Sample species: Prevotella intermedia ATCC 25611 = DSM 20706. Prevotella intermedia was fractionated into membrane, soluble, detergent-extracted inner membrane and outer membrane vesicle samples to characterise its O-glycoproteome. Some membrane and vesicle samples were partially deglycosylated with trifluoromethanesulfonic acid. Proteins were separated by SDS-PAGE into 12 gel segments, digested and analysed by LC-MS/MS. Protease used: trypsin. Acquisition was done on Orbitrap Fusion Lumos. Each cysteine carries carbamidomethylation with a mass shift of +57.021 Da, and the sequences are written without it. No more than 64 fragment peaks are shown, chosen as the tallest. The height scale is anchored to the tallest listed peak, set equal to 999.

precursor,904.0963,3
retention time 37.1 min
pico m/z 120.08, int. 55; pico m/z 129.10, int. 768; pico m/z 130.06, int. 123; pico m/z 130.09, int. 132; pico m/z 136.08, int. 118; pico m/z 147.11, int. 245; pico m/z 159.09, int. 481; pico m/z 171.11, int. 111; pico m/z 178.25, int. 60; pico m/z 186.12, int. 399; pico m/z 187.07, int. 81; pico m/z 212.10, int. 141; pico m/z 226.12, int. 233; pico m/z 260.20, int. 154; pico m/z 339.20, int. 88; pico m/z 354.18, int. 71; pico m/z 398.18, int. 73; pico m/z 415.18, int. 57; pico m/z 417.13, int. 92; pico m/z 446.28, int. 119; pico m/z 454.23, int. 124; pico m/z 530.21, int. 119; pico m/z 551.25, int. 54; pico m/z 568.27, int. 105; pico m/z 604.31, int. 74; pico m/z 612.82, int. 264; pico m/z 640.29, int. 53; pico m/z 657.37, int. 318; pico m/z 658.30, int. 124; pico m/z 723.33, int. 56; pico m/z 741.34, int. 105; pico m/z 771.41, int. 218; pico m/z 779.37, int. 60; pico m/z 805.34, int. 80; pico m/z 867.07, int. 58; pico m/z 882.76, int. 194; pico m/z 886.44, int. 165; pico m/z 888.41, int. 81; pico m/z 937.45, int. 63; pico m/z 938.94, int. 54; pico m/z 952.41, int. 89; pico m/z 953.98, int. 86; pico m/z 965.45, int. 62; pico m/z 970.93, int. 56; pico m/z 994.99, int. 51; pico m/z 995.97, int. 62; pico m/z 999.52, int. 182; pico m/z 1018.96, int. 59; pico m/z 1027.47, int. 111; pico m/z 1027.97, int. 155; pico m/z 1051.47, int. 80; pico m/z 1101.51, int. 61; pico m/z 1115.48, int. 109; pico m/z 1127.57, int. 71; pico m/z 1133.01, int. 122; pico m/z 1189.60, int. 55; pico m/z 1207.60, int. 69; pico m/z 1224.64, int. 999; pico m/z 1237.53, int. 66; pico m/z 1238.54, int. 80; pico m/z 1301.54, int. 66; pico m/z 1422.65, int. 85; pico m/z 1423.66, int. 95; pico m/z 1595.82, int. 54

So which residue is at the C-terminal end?
Lysine (K)

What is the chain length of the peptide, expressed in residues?
23 residues in total.

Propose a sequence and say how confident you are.
IGEDDKM[Oxidation]FYGEGKPQLDNPNWLK
Reliability: very strong, 99%

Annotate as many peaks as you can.
1224.64 y10
129.10 y1-18
159.09 immonium W
186.12 int(GK)
657.37 y5
612.82 y10^2+
147.11 y1
226.12 int(PQ)
771.41 y6
882.76 prec-64^3+
999.52 y8
886.44 y7
1027.97 b18^2+ 13C
260.20 y2
212.10 int(NP)
130.09 y1-17
658.30 b6
454.23 int(PQLD)
1133.01 b20^2+
446.28 y3
530.21 b5
136.08 immonium Y
171.11 b2
1027.47 b18^2+
1115.48 b9
568.27 int(PQLDN)
741.34 b7-64
1423.66 b13-64 13C
417.13 int(GEDD)
952.41 b8
339.20 int(PQL)
1422.65 b13-64
187.07 int(GE)
888.41 b8-64
805.34 b7
1238.54 b11-64 13C
604.31 y10-17^2+
398.18 int(PNW)
1127.57 y9
1207.60 y10-17
1237.53 b11-64
1301.54 b11
1018.96 b18-17^2+
415.18 b4
120.08 immonium F
1595.82 y14
640.29 b6-18

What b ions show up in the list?
b2, b4, b5, b6, b7, b8, b9, b11, b18 and b20.

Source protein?
Biopolymer transporter ExbD (CTM50_06350, A0A2D3NBG0), residues 73 to 95 (shared; other genes: 6).

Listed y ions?
y1, y2, y3, y5, y6, y7, y8, y9, y10 and y14.

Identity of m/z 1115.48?
The peak at m/z 1115.48 belongs to b9, i.e. the first 9 residues (IGEDDKMFY), charge 1+.